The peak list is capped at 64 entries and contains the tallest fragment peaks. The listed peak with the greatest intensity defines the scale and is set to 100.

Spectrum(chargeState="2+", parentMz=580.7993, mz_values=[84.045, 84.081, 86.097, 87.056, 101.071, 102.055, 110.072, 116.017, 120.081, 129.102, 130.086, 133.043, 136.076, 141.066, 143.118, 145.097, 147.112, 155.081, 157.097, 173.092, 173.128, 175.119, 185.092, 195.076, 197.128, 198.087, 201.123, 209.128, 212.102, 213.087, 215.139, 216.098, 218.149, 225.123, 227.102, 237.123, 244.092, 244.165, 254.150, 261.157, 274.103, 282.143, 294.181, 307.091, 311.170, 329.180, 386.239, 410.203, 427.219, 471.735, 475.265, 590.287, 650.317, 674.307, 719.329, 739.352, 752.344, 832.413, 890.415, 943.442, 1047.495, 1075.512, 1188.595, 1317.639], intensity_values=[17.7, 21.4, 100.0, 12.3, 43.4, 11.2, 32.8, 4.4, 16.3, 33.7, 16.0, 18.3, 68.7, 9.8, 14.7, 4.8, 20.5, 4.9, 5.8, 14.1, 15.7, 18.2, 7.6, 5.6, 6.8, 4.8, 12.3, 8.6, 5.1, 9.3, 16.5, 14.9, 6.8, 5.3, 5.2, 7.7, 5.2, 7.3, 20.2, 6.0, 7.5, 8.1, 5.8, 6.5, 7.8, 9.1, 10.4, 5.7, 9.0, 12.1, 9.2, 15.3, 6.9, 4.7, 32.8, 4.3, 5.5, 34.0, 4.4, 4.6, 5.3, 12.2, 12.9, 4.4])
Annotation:
y1: 175.119
y4: 475.265
y5: 590.287
y6: 719.329
y7: 832.413
y9: 1047.495
b2: 201.123
b3: 329.180
y8-NH3: 943.442
y8-H2O++: 471.735
b3-H2O: 311.170
a2: 173.128
immonium E-H2O: 84.045
immonium L/I: 86.097
immonium Q: 101.071
immonium E: 102.055
Candidate: LSQLEDQATR (99%)
Modified residues: none; Formula: C47H81N15O19; Monoisotopic mass: 1159.5833 Da; Mass error: +0.6 ppm; Cleavages seen: 7 of 9; Protein: Nuclear mitotic apparatus protein 1 (Numa1, E9Q7G0); Organism: Mus musculus; Order not shown by the fragments: Q7-T9

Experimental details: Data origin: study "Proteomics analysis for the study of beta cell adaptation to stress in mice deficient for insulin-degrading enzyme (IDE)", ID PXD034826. The sample was sourced from Mus musculus. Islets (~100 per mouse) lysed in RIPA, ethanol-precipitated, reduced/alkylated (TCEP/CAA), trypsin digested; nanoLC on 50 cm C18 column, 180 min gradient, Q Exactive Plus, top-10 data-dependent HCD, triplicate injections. Sample details: strain: NOD; material: pancreatic islets. The proteins were cleaved with trypsin. The software merged each recognised isotope cluster into one peak at charge 1.